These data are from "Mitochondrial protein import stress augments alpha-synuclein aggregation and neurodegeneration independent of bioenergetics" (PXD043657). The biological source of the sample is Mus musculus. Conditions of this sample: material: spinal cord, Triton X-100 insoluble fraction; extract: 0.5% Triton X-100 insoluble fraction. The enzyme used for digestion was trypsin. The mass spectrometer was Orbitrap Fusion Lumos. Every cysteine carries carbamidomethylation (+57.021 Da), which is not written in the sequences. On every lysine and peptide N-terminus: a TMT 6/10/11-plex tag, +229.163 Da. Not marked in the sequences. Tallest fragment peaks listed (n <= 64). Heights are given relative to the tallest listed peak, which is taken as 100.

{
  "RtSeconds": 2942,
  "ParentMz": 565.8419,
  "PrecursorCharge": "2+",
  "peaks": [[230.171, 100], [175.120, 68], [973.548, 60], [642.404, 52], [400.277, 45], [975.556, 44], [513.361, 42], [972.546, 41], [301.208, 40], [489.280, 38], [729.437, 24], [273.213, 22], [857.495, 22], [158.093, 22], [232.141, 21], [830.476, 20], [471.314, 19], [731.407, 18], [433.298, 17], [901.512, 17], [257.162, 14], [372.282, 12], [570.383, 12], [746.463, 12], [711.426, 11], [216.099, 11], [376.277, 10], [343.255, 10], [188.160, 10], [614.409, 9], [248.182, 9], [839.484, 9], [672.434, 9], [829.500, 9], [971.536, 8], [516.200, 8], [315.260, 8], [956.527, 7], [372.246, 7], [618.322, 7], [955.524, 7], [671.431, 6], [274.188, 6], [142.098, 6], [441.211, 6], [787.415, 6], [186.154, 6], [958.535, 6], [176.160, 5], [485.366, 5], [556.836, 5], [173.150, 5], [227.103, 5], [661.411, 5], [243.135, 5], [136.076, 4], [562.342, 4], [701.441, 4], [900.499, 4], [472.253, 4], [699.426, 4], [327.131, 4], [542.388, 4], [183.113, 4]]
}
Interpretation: AVLESQVR, very high
Monoisotopic mass: 1129.6658 Da; Error: +3.0 ppm; Intensity explained: 60%; Cleavages seen: 7 of 7; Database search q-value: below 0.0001; Protein match: Cytospin-B (Specc1, Q5SXY1); Position in protein: 163-170; Protein's organism: Mus musculus; Order not shown by the fragments: none
Fragment matches:
| m/z | ion |
|---|---|
| 175.120 | y1 +R |
| 274.188 | y2 +V |
| 489.280 | y4 +SQ |
| 618.322 | y5 +E |
| 731.407 | y6 +L |
| 830.476 | y7 +V |
| 301.208 | b1 +A |
| 400.277 | b2 +V |
| 513.361 | b3 +L |
| 642.404 | b4 +E |
| 729.437 | b5 +S |
| 857.495 | b6 +Q |
| 158.093 | y1-17 |
| 257.162 | y2-17 |
| 472.253 | y4-17 |
| 711.426 | b5-18 |
| 839.484 | b6-18 |
| 273.213 | a1 |
| 372.282 | a2 |
| 485.366 | a3 |
| 614.409 | a4 |
| 701.441 | a5 |
| 829.500 | a6 |
| 556.836 | precursor-18^2 |
| 216.099 | int. SQ |
| 243.135 | int. LE |
| 230.171 | whole tag |